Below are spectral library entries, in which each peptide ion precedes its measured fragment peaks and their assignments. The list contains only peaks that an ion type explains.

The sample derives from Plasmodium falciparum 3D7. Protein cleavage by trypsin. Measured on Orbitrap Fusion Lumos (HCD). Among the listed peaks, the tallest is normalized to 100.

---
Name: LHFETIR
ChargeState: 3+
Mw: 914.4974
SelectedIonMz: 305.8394
peakList:
  665.3603: 6  # y5
  518.2938: 4  # y4
  500.2834: 22  # y4-H2O
  401.7127: 5  # y6^2
  398.2186: 50  # b3
  392.7106: 4  # y6-H2O^2
  389.2503: 43  # y3
  371.2402: 8  # y3-H2O
  288.2034: 84  # y2
  271.1786: 8  # y2-NH3
  251.1505: 100  # b2
  223.1548: 16  # a2
  175.1192: 81  # y1
  158.0921: 9  # y1-NH3
  120.0809: 63  # immonium F
  110.0714: 73  # immonium H
  102.0552: 24  # immonium E
Match confidence: 0.99

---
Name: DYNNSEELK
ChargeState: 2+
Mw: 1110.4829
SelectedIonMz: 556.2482
peakList:
  833.3992: 26  # y7
  816.3730: 11  # y7-NH3
  719.3564: 12  # y6
  702.3326: 3  # y6-NH3
  605.3137: 11  # y5
  587.3038: 1  # y5-H2O
  518.2821: 4  # y4
  500.2725: 2  # y4-H2O
  460.1667: 4  # NSEE internal
  445.1689: 1  # NNSE internal
  389.2398: 5  # y3
  371.2292: 5  # y3-H2O
  346.1250: 4  # SEE internal
  279.0975: 7  # b2
  278.1129: 2  # YN internal
  261.0876: 3  # b2-H2O
  260.1971: 11  # y2
  259.0927: 2  # EE internal
  251.1029: 100  # a2
  242.1874: 1  # y2-H2O
  229.0937: 4  # NN internal
  217.0816: 2  # SE internal
  202.0825: 2  # NS internal
  184.0723: 1  # NS-H2O internal
  147.1130: 12  # y1
  136.0758: 28  # immonium Y
  130.0863: 4  # y1-NH3
  129.1021: 5  # y1-H2O
Match confidence: 0.99

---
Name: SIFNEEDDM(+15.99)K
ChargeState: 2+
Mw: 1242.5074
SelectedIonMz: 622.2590
peakList:
  1043.3987: 14  # y8
  1025.3826: 1  # y8-H2O
  979.3995: 16  # y8-CH4SO
  896.3303: 12  # y7
  879.3029: 3  # y7-NH3
  832.3309: 10  # y7-CH4SO
  782.2875: 9  # y6
  764.2789: 3  # y6-H2O
  718.2874: 7  # y6-CH4SO
  653.2466: 8  # y5
  635.2322: 3  # y5-H2O
  589.2462: 5  # y5-CH4SO
  524.2032: 9  # y4
  460.2065: 2  # y4-CH4SO
  409.1755: 5  # y3
  391.1630: 5  # y3-H2O
  348.1900: 2  # b3
  345.1768: 3  # y3-CH4SO
  294.1483: 15  # y2
  262.1191: 9  # FN internal
  244.0918: 3  # NE internal
  234.1243: 3  # FN-CO internal
  230.1507: 4  # y2-CH4SO
  201.1236: 24  # b2
  173.1287: 100  # a2
  147.1130: 4  # y1
  130.0869: 1  # y1-NH3
  129.1023: 5  # y1-H2O
  120.0808: 48  # immonium F
Match confidence: 0.99

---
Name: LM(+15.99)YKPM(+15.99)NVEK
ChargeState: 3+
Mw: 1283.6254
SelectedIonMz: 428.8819
peakList:
  861.4546: 6  # y7
  797.4476: 3  # y7-CH4SO
  733.3548: 51  # y6
  669.3568: 31  # y6-CH4SO
  636.3084: 2  # y5
  586.2773: 11  # y9^2
  572.3042: 2  # y5-CH4SO
  554.2788: 22  # y9-CH4SO^2
  512.7610: 4  # y8^2
  489.2658: 6  # y4
  458.2065: 8  # PM(+15.99)NV internal
  431.2285: 8  # y7^2
  407.5497: 12  # precursor-CH4SO^3
  367.1812: 8  # y6^2
  359.1369: 4  # PM(+15.99)N internal
  276.1555: 11  # y2
  261.1258: 5  # b2
  258.1446: 9  # y2-H2O
  197.1288: 8  # b2-CH4SO
  147.1130: 23  # y1
  136.0759: 24  # immonium Y
  130.0864: 21  # y1-NH3
  129.1024: 100  # y1-H2O
  102.0552: 9  # immonium E
Match confidence: 0.99

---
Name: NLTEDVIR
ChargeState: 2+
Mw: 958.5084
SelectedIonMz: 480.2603
peakList:
  845.4720: 5  # y7
  732.3892: 100  # y6
  715.3657: 1  # y6-NH3
  714.3781: 4  # y6-H2O
  631.3407: 29  # y5
  613.3301: 4  # y5-H2O
  502.2986: 21  # y4
  471.2512: 1  # precursor-H2O^2
  445.1922: 3  # TEDV internal
  387.2717: 17  # y3
  357.6907: 1  # y6-H2O^2
  346.1244: 6  # TED internal
  329.1823: 2  # b3
  312.1551: 1  # b3-NH3
  311.1721: 1  # b3-H2O
  288.2032: 6  # y2
  271.1764: 5  # y2-NH3
  231.0967: 2  # TE internal
  228.1343: 14  # b2
  215.1387: 2  # LT internal
  213.0866: 1  # TE-H2O internal
  211.1077: 3  # b2-NH3
  203.1029: 2  # TE-CO internal
  200.1395: 83  # a2
  187.1445: 2  # LT-CO internal
  175.1192: 15  # y1
  102.0548: 1  # immonium E
Match confidence: 0.99